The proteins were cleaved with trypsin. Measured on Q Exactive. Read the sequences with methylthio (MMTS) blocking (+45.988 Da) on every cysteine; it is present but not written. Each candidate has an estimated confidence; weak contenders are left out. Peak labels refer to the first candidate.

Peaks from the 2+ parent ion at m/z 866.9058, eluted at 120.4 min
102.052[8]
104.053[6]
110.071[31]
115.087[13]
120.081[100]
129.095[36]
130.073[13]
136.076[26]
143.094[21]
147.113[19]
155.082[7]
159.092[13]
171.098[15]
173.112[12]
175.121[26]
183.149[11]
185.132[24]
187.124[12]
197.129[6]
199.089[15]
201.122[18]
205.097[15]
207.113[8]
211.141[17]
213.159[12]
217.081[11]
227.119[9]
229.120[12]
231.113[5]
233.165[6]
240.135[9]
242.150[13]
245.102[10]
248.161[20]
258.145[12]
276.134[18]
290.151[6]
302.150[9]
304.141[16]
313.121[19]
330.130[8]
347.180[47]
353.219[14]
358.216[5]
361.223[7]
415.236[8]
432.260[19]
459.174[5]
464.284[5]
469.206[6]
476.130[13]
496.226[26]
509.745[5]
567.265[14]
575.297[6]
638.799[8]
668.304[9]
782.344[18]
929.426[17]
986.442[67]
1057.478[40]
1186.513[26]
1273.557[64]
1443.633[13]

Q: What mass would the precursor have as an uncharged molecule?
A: A neutral mass of 1731.797 Da follows from (m/z − 1.00728) × 2.

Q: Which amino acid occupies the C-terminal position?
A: Residue: lysine (K).

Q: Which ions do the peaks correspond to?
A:
147.113  y1
248.161  y2
496.226  y4
567.265  y5
668.304  y6
782.344  y7
929.426  y8
986.442  y9
1057.478  y10
1186.513  y11
1273.557  y12
1443.633  y14
290.151  b3
115.087  a2
201.122  int LS
205.097  int FG
217.081  int SE
240.135  int GLS-H2O
258.145  int GLS
276.134  int AFG
120.081  Imm-F

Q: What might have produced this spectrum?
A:
  AAFGLSEAGFNTACVTK: 0.99

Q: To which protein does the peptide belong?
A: Succinate dehydrogenase [ubiquinone] flavoprotein subunit, mitochondrial (SDHA, Q9YHT1), residues 77 to 93.

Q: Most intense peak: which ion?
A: Assignment for m/z 120.081: Imm-F, i.e. the immonium ion of phenylalanine.